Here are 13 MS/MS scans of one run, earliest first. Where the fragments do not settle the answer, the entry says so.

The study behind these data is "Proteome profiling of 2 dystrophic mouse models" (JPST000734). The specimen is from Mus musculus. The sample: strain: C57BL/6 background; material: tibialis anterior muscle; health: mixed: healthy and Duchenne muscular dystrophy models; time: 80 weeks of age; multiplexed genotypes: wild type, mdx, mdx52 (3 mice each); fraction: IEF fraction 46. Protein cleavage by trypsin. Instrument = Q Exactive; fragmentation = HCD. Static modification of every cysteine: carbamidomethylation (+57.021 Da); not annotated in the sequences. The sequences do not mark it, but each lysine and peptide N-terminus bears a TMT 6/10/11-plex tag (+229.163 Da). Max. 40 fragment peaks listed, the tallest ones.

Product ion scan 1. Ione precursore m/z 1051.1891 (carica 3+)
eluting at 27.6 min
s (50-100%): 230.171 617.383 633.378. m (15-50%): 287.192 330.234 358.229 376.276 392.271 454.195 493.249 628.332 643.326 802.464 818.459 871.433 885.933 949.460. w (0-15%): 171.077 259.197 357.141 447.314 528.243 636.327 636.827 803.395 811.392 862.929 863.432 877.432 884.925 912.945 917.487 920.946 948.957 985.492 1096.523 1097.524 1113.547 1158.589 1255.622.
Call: GAP[Oxidation]GDRGEAGPP[Oxidation]GP[Oxidation]AGFAGPP[Oxidation]GADGQP[Oxidation]GAK (20%) or GAP[Oxidation]GDRGEAGP[Oxidation]P[Oxidation]GPAGFAGPP[Oxidation]GADGQP[Oxidation]GAK (20%)
Explained peaks (first sequence): y1 (376.28); y2 (447.31); y4 (617.38); y6 (802.46); y7 (917.49); y10 (1158.59); y11^2 (628.33); b1 (287.19); b2 (358.23); b5 (643.33); b8 (985.49); b8^2 (493.25); b10 (1113.55); b16^2 (811.39); b17^2 (884.93); b19^2 (948.96); b10-NH3 (1096.52); a1 (259.20); a2 (330.23); internal P[Oxidation]G (171.08); internal AP[Oxidation]GD (357.14); internal PP[Oxidation]GAD (454.20); cleaved tag (230.17); b19^2 M+1 (949.46); b10-NH3 M+1 (1097.52)

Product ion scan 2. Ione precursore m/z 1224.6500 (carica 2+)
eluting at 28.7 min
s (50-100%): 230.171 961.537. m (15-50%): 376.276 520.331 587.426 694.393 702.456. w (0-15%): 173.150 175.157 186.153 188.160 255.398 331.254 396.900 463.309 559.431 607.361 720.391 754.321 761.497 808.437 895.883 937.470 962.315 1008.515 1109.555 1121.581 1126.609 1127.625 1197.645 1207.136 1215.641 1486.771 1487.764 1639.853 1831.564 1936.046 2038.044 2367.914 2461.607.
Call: KDSGDYTITAENSSGSK isolated at M+1 (99%)
From protein: Titin (Ttn, A2ASS6); Order not fixed by the main ion series: S3-D5, Y6-I8
Explained peaks: y1 (376.28); y2 (463.31); y3 (520.33); y4 (607.36); y5 (694.39); y6 (808.44); y7 (937.47); y8 (1008.52); y9 (1109.56); y12 (1486.77); b1 (587.43); b2 (702.46); b5 (961.54); b9^2 (720.39); b11 (1639.85); a1 (559.43); a3 (761.50); parent-NH3^2 (1215.64); cleaved tag (230.17); y12 M+1 (1487.76)

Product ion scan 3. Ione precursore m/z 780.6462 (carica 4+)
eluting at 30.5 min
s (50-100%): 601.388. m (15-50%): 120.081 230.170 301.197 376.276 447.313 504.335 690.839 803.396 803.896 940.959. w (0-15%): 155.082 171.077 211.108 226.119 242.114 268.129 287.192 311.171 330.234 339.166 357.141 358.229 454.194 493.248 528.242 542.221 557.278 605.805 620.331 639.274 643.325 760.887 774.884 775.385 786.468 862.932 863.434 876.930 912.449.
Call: GAP[Oxidation]GDRGEAGPP[Oxidation]GPAGFAGPP[Oxidation]GADGQPGAK (65%)
Explained peaks: y1 (376.28); y2 (447.31); y3 (504.34); y4 (601.39); y4^2 (301.20); y6 (786.47); y11^2 (620.33); b1 (287.19); b2 (358.23); b5 (643.33); b8^2 (493.25); b10^2 (557.28); b11^2 (605.81); b13^2 (690.84); b15^2 (774.88); b16^2 (803.40); b17^2 (876.93); b18^2 (912.45); b19^2 (940.96); a2 (330.23); internal GP (155.08); internal P[Oxidation]G (171.08); internal PP[Oxidation] (211.11); internal QP (226.12); internal AP[Oxidation]G (242.11); internal GPP[Oxidation] (268.13); internal AGPP[Oxidation] (339.17); internal AP[Oxidation]GD (357.14); internal PP[Oxidation]GAD (454.19); internal P[Oxidation]GADGQ (542.22); imm F (120.08); cleaved tag (230.17); b15^2 M+1 (775.39); b16^2 M+1 (803.90)

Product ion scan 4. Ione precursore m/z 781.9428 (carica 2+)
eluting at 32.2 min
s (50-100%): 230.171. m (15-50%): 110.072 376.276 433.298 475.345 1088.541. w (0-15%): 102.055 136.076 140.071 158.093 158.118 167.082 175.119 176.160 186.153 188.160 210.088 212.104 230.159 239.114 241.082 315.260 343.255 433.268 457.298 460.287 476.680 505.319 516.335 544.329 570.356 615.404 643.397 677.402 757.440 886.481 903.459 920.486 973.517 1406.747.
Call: INSVNQ[Deamidated]SDVK (98%)
Error: -0.4 ppm; From protein: Nebulin (Neb, A0A571BF58); Order not fixed by the main ion series: none
Explained peaks: y1 (376.28); y2 (475.35); y4 (677.40); y6 (920.49); b1 (343.26); b2 (457.30); b3 (544.33); b4 (643.40); b5 (757.44); b6 (886.48); b7 (973.52); b8 (1088.54); y6-NH3 (903.46); a1 (315.26); a3 (516.34); a4 (615.40); cleaved tag (230.17)

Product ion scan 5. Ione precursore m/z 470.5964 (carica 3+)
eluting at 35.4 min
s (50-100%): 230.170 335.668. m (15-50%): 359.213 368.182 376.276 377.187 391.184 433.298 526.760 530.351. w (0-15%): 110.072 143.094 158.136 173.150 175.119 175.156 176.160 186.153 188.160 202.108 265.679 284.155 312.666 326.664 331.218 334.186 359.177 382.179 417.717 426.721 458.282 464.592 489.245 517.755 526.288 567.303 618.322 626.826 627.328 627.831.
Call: EVVGEVPGK + a calcium ion in place of two protons (+37.947 Da) (site open) (90%)
From protein: Myomesin-1 (Myom1, Q62234)
Explained peaks: y1 (376.28); y2 (433.30); y3 (530.35); y3^2 (265.68); y8^2 (526.29); b1 (359.21); b2 (458.28); a1 (331.22); parent-H2O^3 (464.59); cleaved tag (230.17)

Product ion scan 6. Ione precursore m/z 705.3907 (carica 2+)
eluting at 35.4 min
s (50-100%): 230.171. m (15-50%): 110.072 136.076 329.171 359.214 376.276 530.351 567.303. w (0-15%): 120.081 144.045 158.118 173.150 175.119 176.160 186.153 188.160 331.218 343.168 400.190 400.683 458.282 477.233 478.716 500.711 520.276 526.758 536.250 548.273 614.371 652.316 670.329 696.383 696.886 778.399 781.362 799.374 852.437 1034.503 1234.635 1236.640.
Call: EVVGEVPGK with a calcium ion in place of two protons (+37.947 Da); the site is not settled (90%)
From protein: Myomesin-1 (Myom1, Q62234)
Explained peaks: y1 (376.28); y3 (530.35); b1 (359.21); b2 (458.28); b4 (614.37); b5 (781.36); b8 (1034.50); y5-H2O (778.40); a1 (331.22); parent-H2O^2 (696.38); cleaved tag (230.17); parent-H2O^2 M+1 (696.89)

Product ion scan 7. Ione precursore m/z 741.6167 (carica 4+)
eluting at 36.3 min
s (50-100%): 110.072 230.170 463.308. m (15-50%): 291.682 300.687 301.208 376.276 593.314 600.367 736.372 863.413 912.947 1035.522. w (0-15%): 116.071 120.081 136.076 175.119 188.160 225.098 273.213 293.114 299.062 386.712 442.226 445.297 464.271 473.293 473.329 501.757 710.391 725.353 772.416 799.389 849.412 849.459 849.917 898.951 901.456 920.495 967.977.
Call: AYEE[Methyl]IADEERFEVHTEGDHSK (90%)
Error: +0.9 ppm; From protein: Myomesin 2 (Myom2, Q14BI5); Order not fixed by the main ion series: E8-R10, F11-E12, G17-D18
Explained peaks: y1 (376.28); y2 (463.31); y3 (600.37); y3^2 (300.69); y5 (772.42); y5^2 (386.71); y6 (901.46); y7^2 (501.76); b1 (301.21); b2 (464.27); b3 (593.31); b4 (736.37); b5 (849.46); b6 (920.50); b7 (1035.52); b10^2 (725.35); b12^2 (863.41); b13^2 (912.95); y2-H2O (445.30); y3-H2O^2 (291.68); y6-H2O^2 (442.23); a1 (273.21); internal HS (225.10); internal YE (293.11); imm H (110.07); imm F (120.08); imm Y (136.08); cleaved tag (230.17)

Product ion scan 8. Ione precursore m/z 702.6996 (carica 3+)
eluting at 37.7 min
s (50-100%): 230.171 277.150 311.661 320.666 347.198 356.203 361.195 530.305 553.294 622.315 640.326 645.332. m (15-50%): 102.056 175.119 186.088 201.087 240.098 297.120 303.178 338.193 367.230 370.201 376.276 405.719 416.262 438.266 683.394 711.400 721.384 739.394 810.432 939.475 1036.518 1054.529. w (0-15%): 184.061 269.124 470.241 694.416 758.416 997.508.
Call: HADSVAELGE[Dehydrated]QIDNLQR (85%)
Error: +3.1 ppm; Order not fixed by the main ion series: E10-Q11
Explained peaks: y1 (175.12); y2 (303.18); y3 (416.26); y4 (530.31); y5 (645.33); y6 (758.42); y8 (997.51); y9 (1054.53); b1 (367.23); b2 (438.27); b3 (553.29); b3^2 (277.15); b4 (640.33); b4^2 (320.67); b5 (739.39); b5^2 (370.20); b6 (810.43); b6^2 (405.72); b7 (939.48); b7^2 (470.24); y9-H2O (1036.52); b4-H2O (622.32); b4-H2O^2 (311.66); b5-H2O (721.38); b5-H2O^2 (361.20); a5 (711.40); internal AE (201.09); internal E[Dehydrated]Q (240.10); internal GE[Dehydrated]Q (297.12); imm E (102.06); cleaved tag (230.17)

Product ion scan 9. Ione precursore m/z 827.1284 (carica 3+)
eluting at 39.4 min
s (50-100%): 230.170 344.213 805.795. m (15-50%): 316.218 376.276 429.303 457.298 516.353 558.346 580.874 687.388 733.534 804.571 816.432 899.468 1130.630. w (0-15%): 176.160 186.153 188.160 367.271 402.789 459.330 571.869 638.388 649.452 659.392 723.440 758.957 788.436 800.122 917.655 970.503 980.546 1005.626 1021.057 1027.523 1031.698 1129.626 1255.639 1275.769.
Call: NLTEEM[Oxidation]AALDEAVVRLTK isolated at M+2 (70%)
Explained peaks: y1 (376.28); b1 (344.21); b2 (457.30); b3 (558.35); b4 (687.39); b5 (816.43); b6-CH4SO (899.47); b7-CH4SO (970.50); a1 (316.22); a2 (429.30); a4 (659.39); a5 (788.44); cleaved tag (230.17)

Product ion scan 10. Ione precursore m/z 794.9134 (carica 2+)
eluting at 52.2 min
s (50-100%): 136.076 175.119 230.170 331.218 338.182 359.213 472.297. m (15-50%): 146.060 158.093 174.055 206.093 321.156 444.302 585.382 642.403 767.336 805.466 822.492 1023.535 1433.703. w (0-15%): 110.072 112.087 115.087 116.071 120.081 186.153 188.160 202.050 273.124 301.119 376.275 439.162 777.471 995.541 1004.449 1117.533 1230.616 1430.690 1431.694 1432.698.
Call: EILGYW[Dioxidation]VEYR (90%)
Error: -0.9 ppm; From protein: Titin (Ttn, A2ASS6); Order not fixed by the main ion series: V7-E8
Explained peaks: y1 (175.12); y2 (338.18); y7 (1004.45); y8 (1117.53); y9 (1230.62); b1 (359.21); b2 (472.30); b3 (585.38); b4 (642.40); b5 (805.47); b6 (1023.54); y1-NH3 (158.09); y2-NH3 (321.16); y5-NH3 (767.34); a1 (331.22); a2 (444.30); a5 (777.47); a6 (995.54); internal GYW[Dioxidation] (439.16); imm R-NH3 (112.09); imm Y (136.08); cleaved tag (230.17)

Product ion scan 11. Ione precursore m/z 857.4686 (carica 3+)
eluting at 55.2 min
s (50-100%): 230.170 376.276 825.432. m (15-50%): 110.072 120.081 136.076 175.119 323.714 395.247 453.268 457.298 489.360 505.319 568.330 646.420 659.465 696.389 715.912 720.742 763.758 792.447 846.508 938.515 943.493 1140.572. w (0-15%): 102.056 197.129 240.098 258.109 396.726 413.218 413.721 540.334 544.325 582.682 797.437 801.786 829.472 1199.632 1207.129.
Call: NLQ[Ammonia-loss]QEISDLTEQIAEGGKR (70%)
Explained peaks: y1 (175.12); y4 (646.42); y4^2 (323.71); y6 (846.51); y8^2 (544.33); y11^2 (715.91); b2 (457.30); b3 (568.33); b4 (696.39); b5 (825.43); b6 (938.52); b8 (1140.57); y6-NH3 (829.47); a3 (540.33); a5 (797.44); internal Q[Ammonia-loss]Q (240.10); internal QE (258.11); imm E (102.06); cleaved tag (230.17)

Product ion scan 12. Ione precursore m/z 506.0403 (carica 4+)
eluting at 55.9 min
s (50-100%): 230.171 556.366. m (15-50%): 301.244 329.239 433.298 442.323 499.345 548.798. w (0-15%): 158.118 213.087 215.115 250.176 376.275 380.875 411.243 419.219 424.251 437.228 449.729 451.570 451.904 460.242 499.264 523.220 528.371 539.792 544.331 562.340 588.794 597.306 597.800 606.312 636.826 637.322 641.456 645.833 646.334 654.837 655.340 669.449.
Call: VLGGLPDVVTIQEGK plus a calcium ion in place of two protons (+37.947 Da), site not determined (90%)
From protein: Myomesin-1 (Myom1, Q62234)
Explained peaks: y1 (376.28); y2 (433.30); b1 (329.24); b2 (442.32); b3 (499.35); b4 (556.37); b5 (669.45); a1 (301.24); a4 (528.37); a5 (641.46); internal PD (213.09); cleaved tag (230.17)

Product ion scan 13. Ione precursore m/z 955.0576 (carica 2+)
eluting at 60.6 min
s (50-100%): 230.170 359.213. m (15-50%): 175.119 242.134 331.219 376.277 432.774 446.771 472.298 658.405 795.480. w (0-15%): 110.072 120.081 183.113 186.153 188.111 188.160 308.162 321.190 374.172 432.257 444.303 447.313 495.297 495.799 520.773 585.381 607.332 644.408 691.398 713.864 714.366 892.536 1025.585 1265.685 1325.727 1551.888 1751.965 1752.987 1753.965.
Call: ELID[Dehydrated]LPPFEIVTGVR (90%)
Error: +4.3 ppm; From protein: C->U-editing enzyme APOBEC-2 (Apobec2, Q9WV35); Order not fixed by the main ion series: D4-L5, P7-E9, I10-V11, T12-V14
Explained peaks: y1 (175.12); y4 (432.26); y6 (644.41); b1 (359.21); b2 (472.30); b3 (585.38); b5 (795.48); b6 (892.54); b9 (1265.69); a1 (331.22); a2 (444.30); internal D[Dehydrated]LP (308.16); internal PFE (374.17); imm F (120.08); cleaved tag (230.17)